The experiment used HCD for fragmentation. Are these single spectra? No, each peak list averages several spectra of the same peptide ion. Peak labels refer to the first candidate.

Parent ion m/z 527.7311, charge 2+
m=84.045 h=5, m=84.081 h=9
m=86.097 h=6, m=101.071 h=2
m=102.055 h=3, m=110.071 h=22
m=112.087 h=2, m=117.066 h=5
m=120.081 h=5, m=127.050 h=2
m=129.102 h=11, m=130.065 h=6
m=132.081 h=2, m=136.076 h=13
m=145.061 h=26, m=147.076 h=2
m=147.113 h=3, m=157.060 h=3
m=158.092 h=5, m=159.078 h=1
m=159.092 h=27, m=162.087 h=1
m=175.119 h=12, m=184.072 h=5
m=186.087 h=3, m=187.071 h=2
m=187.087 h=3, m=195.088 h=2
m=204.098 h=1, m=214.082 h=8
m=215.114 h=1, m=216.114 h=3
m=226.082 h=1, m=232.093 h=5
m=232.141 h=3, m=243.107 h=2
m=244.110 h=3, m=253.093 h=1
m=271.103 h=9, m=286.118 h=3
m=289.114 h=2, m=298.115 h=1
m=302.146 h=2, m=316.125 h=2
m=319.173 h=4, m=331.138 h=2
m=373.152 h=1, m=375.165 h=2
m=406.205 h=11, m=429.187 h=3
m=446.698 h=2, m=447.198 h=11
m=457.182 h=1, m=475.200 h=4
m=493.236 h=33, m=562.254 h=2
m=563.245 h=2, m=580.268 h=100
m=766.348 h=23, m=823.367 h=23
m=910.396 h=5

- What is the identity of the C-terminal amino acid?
  Arginine, i.e. R.

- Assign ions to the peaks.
  175.119 [y1 +R] | 232.141 [y2 +G] | 319.173 [y3 +S] | 406.205 [y4 +S] | 493.236 [y5 +S] | 580.268 [y6 +S] | 766.348 [y7 +W] | 823.367 [y8 +G] | 910.396 [y9 +S] | 145.061 [b2 +SG] | 232.093 [b3 +S] | 289.114 [b4 +G] | 158.092 [y1-17] | 215.114 [y2-17] | 302.146 [y3-17] | 562.254 [y6-18] | 563.245 [y6-17] | 375.165 [y7-17^2] | 446.698 [y9-18^2] | 127.050 [b2-18] | 214.082 [b3-18] | 271.103 [b4-18] | 457.182 [b5-18] | 117.066 [a2] | 204.098 [a3] | 216.114 [internal-GW-28] | 244.110 [internal-GW] | 331.138 [internal-SGW] | 112.087 [immonium R-17] | 159.092 [immonium W]

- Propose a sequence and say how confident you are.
  SGSGWSSSSGR (almost certain, 99%)

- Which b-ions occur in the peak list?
  b2, b3 and b4.

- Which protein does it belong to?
  Hornerin (HRNR, Q86YZ3), residues 1380 to 1390.